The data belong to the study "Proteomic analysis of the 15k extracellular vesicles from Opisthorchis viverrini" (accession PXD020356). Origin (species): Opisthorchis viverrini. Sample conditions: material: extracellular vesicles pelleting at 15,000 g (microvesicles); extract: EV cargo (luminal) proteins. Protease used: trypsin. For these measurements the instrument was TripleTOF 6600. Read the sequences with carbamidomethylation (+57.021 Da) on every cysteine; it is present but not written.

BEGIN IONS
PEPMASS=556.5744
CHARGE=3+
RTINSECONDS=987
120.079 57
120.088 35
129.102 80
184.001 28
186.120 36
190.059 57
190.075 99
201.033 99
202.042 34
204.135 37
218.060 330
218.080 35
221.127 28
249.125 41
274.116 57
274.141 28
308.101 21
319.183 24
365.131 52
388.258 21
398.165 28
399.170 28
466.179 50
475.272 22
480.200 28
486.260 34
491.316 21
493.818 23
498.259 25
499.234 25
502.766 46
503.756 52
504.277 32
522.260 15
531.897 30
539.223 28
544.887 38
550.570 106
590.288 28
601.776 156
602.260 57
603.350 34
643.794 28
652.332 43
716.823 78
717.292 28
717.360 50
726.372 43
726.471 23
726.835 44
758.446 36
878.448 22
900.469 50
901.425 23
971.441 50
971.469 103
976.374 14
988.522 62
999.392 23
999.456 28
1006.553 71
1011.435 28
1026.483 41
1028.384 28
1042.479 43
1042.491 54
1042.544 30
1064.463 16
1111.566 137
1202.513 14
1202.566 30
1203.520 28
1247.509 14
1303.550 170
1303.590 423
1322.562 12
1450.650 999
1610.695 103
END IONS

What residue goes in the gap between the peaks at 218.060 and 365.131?
Taking the difference yields 147.071, in agreement with phenylalanine (F), residue mass 147.068.

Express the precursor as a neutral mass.
In daltons, 1666.701, from (m/z − 1.00728) × 3.

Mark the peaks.
204.14 (y2), 388.26 (y4), 603.35 (y6), 971.47 (y9), 601.78 (y11(2+)), 1303.59 (y12), 1450.65 (y13), 1610.70 (y14), 218.06 (b2), 365.13 (b3), 466.18 (b4), 129.10 (y1-18), 186.12 (y4-17(2+)), 643.79 (y12-17(2+)), 716.82 (y13-18(2+)), 550.57 (parent-18(3+)), 221.13 (internal FT-28), 249.13 (internal FT), 120.08 (Imm-F)

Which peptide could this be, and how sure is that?
GCFTCAACHQSLAGK, 99%

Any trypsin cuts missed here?
No site was missed.

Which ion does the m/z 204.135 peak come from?
m/z: 204.135 | Ion: y2 | Description: the last 2 residues (GK), charge 1+

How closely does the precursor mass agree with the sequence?
Calculated m/z: 556.5744; error: 0.0 ppm.

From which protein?
LIM domain protein (X801_00797, A0A1S8X9E1), residues 89 to 103; number of other genes with the same peptide: 1.